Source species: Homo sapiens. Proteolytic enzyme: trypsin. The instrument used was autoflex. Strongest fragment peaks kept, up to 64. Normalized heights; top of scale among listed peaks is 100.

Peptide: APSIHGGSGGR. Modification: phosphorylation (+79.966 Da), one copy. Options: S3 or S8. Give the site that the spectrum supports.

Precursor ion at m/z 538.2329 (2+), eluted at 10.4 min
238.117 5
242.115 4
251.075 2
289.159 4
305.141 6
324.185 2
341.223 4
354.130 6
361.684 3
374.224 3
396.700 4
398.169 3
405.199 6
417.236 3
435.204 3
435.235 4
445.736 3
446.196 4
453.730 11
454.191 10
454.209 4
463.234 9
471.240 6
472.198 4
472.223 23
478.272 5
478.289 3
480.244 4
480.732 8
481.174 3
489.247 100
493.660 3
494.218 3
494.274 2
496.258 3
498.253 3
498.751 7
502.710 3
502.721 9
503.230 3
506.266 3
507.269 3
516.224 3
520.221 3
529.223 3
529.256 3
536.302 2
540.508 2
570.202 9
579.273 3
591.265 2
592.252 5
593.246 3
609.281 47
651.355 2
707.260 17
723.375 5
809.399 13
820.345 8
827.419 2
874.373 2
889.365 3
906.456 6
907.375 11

The residue carrying it is S8: APSIHGGS(ph)GGR. Fits S8, not S3: y6 at 570.202, y7 at 707.260 and y8 at 820.345.

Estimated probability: 0.99
Fragment assignments:
238.12 → b3-18
289.16 → y3
305.14 → y7-98^2
354.13 → y7^2
361.68 → y8-98^2
405.20 → y9-98^2
435.24 → internal PSIH
453.73 → y10-98^2
454.19 → y9^2
472.22 → y6-98
489.25 → precursor-98^2
502.72 → y10^2
506.27 → b5
529.22 → precursor-18^2
570.20 → y6
609.28 → y7-98
707.26 → y7
809.40 → y9-98
820.35 → y8
889.37 → y9-18
906.46 → y10-98
907.38 → y9